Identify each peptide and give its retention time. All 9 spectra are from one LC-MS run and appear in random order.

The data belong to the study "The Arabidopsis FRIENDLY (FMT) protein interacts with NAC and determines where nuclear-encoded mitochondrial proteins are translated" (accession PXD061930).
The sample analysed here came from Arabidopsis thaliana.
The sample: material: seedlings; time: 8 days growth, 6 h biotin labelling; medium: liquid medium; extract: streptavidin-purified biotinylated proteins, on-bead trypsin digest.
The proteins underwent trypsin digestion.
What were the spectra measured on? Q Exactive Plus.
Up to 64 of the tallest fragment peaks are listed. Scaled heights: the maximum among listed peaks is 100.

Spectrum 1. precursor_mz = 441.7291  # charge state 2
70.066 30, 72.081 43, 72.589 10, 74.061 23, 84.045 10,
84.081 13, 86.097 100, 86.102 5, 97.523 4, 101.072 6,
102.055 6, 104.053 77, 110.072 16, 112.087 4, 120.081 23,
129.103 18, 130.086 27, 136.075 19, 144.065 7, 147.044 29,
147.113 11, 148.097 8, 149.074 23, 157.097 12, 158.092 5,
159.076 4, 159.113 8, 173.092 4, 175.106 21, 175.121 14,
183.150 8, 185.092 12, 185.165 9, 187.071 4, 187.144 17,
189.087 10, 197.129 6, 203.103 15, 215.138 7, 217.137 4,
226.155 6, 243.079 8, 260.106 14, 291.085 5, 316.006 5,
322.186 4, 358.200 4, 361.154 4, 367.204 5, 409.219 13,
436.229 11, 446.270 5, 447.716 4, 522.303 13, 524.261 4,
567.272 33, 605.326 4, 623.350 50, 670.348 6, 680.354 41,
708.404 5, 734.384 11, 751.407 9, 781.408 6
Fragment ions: 175.121: y1; 409.219: y3; 522.303: y4; 623.350: y5; 751.407: y6; 260.106: b2; 361.154: b3; 158.092: y1-NH3; 734.384: y6-NH3; 367.204: y6-H2O²⁺; 243.079: b2-NH3; 74.061: imm(T); 84.045: imm(Q-NH3); 86.097: imm(L/I); 101.072: imm(Q); 104.053: imm(M); 112.087: imm(R-NH3); 120.081: imm(F)
Proposed peptides:
1. MQTLFSR 0.99
RT: 72.8 min

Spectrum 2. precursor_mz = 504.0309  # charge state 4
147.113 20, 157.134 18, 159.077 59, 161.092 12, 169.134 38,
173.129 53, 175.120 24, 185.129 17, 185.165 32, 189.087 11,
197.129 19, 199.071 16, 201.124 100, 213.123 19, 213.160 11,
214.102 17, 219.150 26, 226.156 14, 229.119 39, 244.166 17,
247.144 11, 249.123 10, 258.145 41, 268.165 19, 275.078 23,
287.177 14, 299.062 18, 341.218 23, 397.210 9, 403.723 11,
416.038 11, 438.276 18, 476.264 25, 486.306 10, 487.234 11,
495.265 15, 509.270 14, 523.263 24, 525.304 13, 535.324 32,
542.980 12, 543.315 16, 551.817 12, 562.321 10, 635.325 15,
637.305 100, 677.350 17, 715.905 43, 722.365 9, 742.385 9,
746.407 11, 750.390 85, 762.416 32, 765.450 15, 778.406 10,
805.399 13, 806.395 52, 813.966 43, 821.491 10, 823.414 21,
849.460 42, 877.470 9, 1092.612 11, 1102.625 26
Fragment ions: 147.113: y1; 244.166: y2; 341.218: y3; 438.276: y4; 535.324: y5; 268.165: y5²⁺; 403.723: y8²⁺; 877.470: y9; 1102.625: y11; 551.817: y11²⁺; 715.905: y14²⁺; 813.966: y16²⁺; 542.980: y16³⁺; 229.119: b2; 226.156: y2-H2O; 201.124: a2; 397.210: internal PVAE; 525.304: internal PVAEK; 543.315: y16³⁺ M+1
Proposed peptides:
1. VESAPVAEKPKAPSSPPPPK 0.99
Likely interfering peptide: SAVINANYR, 2+, precursor 504.27. Ions: 159.077: b2; 175.120: y1; 258.145: b3; 523.263: y4; 637.305: y5; 750.390: y6; 849.460: y7
RT: 51.0 min

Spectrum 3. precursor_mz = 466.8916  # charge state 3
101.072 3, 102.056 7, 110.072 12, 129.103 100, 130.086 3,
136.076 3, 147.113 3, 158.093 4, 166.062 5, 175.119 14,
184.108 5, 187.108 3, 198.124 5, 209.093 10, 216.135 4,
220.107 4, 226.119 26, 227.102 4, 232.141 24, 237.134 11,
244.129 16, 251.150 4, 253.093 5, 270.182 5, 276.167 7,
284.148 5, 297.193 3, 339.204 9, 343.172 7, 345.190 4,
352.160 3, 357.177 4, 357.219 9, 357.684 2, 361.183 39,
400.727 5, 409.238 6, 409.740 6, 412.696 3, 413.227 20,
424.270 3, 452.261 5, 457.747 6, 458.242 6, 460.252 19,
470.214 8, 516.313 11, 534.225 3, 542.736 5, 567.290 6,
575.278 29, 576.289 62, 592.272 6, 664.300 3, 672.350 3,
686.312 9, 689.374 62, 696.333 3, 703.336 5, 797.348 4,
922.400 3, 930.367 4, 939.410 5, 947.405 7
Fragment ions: 175.119: y1; 232.141: y2; 361.183: y3; 460.252: y4; 575.278: y5; 703.336: y6; 947.405: y8; 542.736: y9²⁺; 592.272: y10²⁺; 216.135: b2; 452.261: b4; 567.290: b5; 284.148: b5²⁺; 696.333: b6; 412.696: b7²⁺; 939.410: b8; 470.214: b8²⁺; 158.093: y1-NH3; 343.172: y3-H2O; 686.312: y6-NH3; 534.225: y9-NH3²⁺; 198.124: b2-H2O; 297.193: b3-H2O; 922.400: b8-NH3; 424.270: a4; 352.160: internal VHD; 101.072: imm(Q); 102.056: imm(E); 110.072: imm(H)
Proposed peptides:
1. SKVHDEQDVEGR 0.99
RT: 30.0 min

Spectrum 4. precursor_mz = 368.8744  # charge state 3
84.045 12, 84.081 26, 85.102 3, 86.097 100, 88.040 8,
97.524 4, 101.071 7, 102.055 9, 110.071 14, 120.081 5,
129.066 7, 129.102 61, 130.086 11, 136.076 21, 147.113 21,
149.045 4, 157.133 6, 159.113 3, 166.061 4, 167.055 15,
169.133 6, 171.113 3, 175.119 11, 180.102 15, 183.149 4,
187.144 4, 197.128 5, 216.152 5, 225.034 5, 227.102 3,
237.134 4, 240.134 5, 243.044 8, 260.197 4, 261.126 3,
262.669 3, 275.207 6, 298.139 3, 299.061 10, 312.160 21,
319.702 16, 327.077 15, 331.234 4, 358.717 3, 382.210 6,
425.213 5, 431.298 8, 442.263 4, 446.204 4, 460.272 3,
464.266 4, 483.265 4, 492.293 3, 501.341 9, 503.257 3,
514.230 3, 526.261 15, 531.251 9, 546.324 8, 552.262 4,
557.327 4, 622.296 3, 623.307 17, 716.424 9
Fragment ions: 147.113: y1; 275.207: y2; 431.298: y4; 216.152: y4²⁺; 546.324: y5; 716.424: y7; 358.717: y7²⁺; 261.126: b2; 446.204: b5; 129.102: y1-H2O; 130.086: y1-NH3; 197.128: b2-CH4SO; 382.210: b5-CH4SO; 84.081: imm(K-NH3); 86.097: imm(L/I); 88.040: imm(D)
Proposed peptides:
1. LM[+15.9949]GAGLDGVKK 0.99
RT: 41.2 min

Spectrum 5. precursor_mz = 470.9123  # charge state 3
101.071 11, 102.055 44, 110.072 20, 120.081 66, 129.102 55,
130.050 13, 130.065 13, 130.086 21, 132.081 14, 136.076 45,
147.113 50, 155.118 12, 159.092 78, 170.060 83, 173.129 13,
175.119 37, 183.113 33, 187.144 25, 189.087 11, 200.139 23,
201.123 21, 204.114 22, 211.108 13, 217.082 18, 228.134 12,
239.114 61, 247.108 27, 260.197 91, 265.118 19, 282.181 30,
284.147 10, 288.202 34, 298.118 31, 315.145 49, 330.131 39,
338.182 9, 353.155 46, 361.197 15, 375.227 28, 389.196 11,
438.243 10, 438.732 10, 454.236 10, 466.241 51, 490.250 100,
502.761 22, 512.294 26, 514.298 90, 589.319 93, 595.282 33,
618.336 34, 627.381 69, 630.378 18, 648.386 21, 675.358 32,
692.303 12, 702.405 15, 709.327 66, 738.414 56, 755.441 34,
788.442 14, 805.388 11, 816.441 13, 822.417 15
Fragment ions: 147.113: y1; 260.197: y2; 375.227: y3; 490.250: y4; 589.319: y5; 702.405: y6; 816.441: y7; 239.114: b2; 353.155: b3; 466.241: b4; 595.282: b5; 709.327: b6; 822.417: b7; 129.102: y1-H2O; 130.086: y1-NH3; 692.303: b6-NH3; 805.388: b7-NH3; 438.243: a4; 330.131: internal VDD; 102.055: imm(E); 110.072: imm(H)
Proposed peptides:
1. THNLENLVDDLK 0.99
RT: 103.9 min

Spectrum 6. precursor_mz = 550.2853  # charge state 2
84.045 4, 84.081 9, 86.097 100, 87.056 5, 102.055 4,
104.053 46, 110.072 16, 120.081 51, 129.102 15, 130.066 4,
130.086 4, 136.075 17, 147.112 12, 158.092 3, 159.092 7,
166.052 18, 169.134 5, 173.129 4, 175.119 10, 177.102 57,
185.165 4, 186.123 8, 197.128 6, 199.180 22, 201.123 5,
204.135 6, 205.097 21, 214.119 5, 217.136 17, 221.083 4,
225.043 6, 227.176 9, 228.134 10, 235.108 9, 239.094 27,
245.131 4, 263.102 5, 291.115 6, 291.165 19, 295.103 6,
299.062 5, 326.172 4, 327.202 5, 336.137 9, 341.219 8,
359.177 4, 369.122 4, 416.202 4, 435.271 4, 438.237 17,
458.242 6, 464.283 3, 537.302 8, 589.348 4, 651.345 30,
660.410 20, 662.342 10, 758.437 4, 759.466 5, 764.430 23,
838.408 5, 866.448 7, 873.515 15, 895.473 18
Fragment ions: 147.112: y1; 204.135: y2; 291.165: y3; 438.237: y4; 537.302: y5; 651.345: y6; 326.172: y6²⁺; 764.430: y7; 895.473: y8; 205.097: b2; 336.137: b3; 662.342: b6; 129.102: y1-H2O; 130.086: y1-NH3; 186.123: y2-H2O; 177.102: a2; 214.119: internal NV; 217.136: internal MI-CO; 228.134: internal IN; 235.108: internal FS; 245.131: internal MI; 327.202: internal INV; 359.177: internal MIN; 458.242: internal MINV; 84.081: imm(K-NH3); 86.097: imm(L/I); 87.056: imm(N); 104.053: imm(M); 120.081: imm(F)
Proposed peptides:
1. GFMINVFSGK 0.99
Likely interfering peptide: ILNVPVGFLK, 2+, precursor 550.35. Ions: 227.176: b2; 341.219: b3; 464.283: y4; 660.410: y6; 873.515: y8
RT: 117.5 min

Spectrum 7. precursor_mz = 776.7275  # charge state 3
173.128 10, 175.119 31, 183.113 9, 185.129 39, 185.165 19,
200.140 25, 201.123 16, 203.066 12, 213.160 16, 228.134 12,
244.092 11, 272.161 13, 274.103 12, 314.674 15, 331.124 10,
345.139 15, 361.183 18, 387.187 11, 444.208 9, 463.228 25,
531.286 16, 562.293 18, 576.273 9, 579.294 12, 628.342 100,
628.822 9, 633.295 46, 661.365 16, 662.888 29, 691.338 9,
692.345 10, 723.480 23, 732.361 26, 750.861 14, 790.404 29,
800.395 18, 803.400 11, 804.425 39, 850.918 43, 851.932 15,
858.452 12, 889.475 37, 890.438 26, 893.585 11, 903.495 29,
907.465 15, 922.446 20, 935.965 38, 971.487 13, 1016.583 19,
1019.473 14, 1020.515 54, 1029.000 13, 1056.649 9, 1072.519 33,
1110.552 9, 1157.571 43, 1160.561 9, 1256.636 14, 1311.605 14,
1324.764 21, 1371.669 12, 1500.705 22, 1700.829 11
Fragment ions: 175.119: y1; 463.228: y5; 562.293: y6; 661.365: y7; 790.404: y8; 889.475: y9; 1020.515: y10; 1157.571: y11; 579.294: y11²⁺; 1256.636: y12; 628.822: y12²⁺; 1371.669: y13; 1500.705: y14; 750.861: y14²⁺; 800.395: y15²⁺; 1700.829: y16; 850.918: y16²⁺; 907.465: y17²⁺; 935.965: y18²⁺; 971.487: y19²⁺; 1029.000: y20²⁺; 185.129: b2; 272.161: b3; 387.187: b4; 1072.519: b11; 173.128: internal LS-CO; 183.113: internal LS-H2O; 201.123: internal LS; 203.066: internal SD; 244.092: internal DAG; 274.103: internal SDA; 331.124: internal SDAG
Proposed peptides:
1. ALSDAGLTVEDVHMVEVVGSGSR 0.90
RT: 120.5 min

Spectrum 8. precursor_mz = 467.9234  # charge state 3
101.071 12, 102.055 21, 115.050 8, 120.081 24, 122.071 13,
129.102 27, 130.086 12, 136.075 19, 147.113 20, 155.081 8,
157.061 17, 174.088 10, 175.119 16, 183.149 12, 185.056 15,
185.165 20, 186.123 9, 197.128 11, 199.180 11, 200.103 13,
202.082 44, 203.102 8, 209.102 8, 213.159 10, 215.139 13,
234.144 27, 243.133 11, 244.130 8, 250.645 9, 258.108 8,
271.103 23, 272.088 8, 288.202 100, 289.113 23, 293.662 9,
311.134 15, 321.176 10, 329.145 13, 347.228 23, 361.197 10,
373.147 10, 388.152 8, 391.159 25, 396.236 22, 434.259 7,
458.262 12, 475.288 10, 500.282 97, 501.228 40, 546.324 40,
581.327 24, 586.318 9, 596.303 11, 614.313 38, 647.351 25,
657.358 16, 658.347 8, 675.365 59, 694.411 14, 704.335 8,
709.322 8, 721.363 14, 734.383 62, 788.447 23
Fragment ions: 147.113: y1; 234.144: y2; 347.228: y3; 475.288: y4; 546.324: y5; 675.365: y6; 788.447: y7; 244.130: b2; 501.228: b4; 614.313: b5; 129.102: y1-H2O; 130.086: y1-NH3; 458.262: y4-NH3; 657.358: y6-H2O; 596.303: b5-H2O; 586.318: a5; 311.134: internal EAQ-H2O; 329.145: internal EAQ; 101.071: imm(Q); 102.055: imm(E)
Proposed peptides:
1. DKQEILEAQLSK 0.99
RT: 70.2 min

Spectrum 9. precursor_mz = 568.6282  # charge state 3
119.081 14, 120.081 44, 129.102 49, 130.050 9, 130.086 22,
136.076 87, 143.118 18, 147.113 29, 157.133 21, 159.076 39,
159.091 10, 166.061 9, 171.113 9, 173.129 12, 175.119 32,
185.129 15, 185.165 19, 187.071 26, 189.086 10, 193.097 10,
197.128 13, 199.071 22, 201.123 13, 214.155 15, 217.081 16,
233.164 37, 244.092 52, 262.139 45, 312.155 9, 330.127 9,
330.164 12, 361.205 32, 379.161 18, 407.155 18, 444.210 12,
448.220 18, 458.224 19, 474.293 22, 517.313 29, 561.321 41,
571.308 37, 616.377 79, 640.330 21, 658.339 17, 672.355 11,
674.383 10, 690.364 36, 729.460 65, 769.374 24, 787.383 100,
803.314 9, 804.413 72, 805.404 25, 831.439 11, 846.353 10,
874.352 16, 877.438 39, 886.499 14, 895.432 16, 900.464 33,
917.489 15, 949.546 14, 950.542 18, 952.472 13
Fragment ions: 147.113: y1; 262.139: y2; 361.205: y3; 474.293: y4; 561.321: y5; 690.364: y6; 804.413: y7; 917.489: y8; 458.224: b4; 571.308: b5; 658.339: b6; 787.383: b7; 900.464: b8; 129.102: y1-H2O; 130.086: y1-NH3; 672.355: y6-H2O; 312.155: b3-NH3; 640.330: b6-H2O; 769.374: b7-H2O; 330.127: internal AEE; 330.164: internal ELS; 444.210: internal SELN
Proposed peptides:
1. KAEELSELNESLVDK 0.99
RT: 86.2 min